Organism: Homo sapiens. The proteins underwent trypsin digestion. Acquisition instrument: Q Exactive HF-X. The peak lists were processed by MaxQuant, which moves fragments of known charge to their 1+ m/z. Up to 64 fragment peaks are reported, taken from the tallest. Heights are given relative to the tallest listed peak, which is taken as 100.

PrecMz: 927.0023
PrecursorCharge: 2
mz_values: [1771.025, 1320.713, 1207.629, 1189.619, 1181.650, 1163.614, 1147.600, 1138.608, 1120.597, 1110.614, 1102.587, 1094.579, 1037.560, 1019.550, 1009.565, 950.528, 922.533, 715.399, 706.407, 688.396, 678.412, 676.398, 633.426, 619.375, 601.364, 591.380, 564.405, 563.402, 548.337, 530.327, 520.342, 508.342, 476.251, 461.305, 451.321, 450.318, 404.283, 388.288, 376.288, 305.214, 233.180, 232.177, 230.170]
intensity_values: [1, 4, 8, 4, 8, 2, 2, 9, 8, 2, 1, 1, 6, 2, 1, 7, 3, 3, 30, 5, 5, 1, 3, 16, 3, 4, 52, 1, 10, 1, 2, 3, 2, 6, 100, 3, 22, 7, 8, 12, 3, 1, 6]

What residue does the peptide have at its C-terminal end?
K, that is, lysine.

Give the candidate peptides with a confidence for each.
{"[TMTpro]-VGSASPFSTC[Trioxidation]LK[TMTpro]": "90%"}

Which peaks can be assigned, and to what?
- y1, 451.32
- y2, 564.41
- b5, 706.41
- b1, 404.28
- b4, 619.38
- cleaved tag, 305.21
- b3, 548.34
- b9, 1138.61
- a1, 376.29
- b9-H2O, 1120.60
- b7, 950.53
- b2, 461.31
- b8, 1037.56
- a5, 678.41
- b5-H2O, 688.40
- a4, 591.38
- a7, 922.53
- b4-H2O, 601.36
- y3, 715.40
- b8-H2O, 1019.55
- a9, 1110.61
- a3, 520.34
- y7, 1147.60
- a8, 1009.57
- b3-H2O, 530.33